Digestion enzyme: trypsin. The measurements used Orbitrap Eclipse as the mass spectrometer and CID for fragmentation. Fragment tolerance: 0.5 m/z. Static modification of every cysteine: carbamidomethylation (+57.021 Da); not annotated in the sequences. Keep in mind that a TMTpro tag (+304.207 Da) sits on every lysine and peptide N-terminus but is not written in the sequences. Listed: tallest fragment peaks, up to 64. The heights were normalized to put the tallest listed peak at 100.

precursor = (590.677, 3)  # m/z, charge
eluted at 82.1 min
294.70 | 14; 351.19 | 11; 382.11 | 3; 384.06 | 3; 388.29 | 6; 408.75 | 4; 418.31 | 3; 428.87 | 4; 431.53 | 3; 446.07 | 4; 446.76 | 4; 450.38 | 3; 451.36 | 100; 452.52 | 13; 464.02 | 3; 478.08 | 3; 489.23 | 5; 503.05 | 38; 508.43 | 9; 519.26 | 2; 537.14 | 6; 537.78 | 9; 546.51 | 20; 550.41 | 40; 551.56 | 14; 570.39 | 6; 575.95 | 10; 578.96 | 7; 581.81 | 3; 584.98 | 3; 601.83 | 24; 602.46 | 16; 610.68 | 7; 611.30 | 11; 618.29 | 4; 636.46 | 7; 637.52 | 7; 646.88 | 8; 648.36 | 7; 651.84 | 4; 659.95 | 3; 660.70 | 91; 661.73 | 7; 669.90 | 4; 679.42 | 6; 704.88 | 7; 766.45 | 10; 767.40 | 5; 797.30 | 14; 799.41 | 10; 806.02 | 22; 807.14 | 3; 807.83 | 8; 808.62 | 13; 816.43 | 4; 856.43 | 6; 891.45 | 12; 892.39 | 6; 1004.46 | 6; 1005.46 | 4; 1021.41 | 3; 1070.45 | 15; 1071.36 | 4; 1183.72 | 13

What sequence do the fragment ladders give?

Precursor (3+) at m/z 590.677: neutral mass 1769.009 Da.

Starting from water plus a proton (19.018), the y series reads from the C-terminus:
y1 451.36: +432.34 = K(+304.21)
y2 550.41: +99.05 = V
y3 679.42: +129.01 = E
y4 766.45: +87.03 = S
The whole peptide (MH+) lies 1003.57 above the last y ion, matching a gap of unknown composition

b-ion ladder, read starting at the N-terminus, from a single proton (1.007):
b2 519.26: +518.25 = tentatively D + V, or L/I + T, after taking off the terminal +304.21, order unknown
b3 648.36: +129.10 = E
b5 891.45: +243.09 = tentatively D + Q, or E + N, or G + W, or R + S, order unknown
b6 1004.46: +113.01 = L/I

That gives {518.25}E{243.09}LSEVK; these steps do not settle the rest. Any L could be I.

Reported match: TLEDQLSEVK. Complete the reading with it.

518.25 = (tmtpro)-TL (calculated 518.339)
243.09 = DQ (calculated 243.086)
Total: 1769.007 Da calculated, 1769.009 Da from the precursor.

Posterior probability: 0.99
Peaks accounted for: 451.36 [y1+], 452.52 [y1+ 13C], 503.05 [b6++], 519.26 [b2+], 546.51 [b7++], 550.41 [y2+], 551.56 [y2+ 13C], 601.83 [b8-H2O++], 611.30 [b8++], 648.36 [b3+], 660.70 [b9++], 679.42 [y3+], 766.45 [y4+], 767.40 [y4+ 13C], 891.45 [b5+], 892.39 [b5+ 13C], 1004.46 [b6+], 1005.46 [b6+ 13C]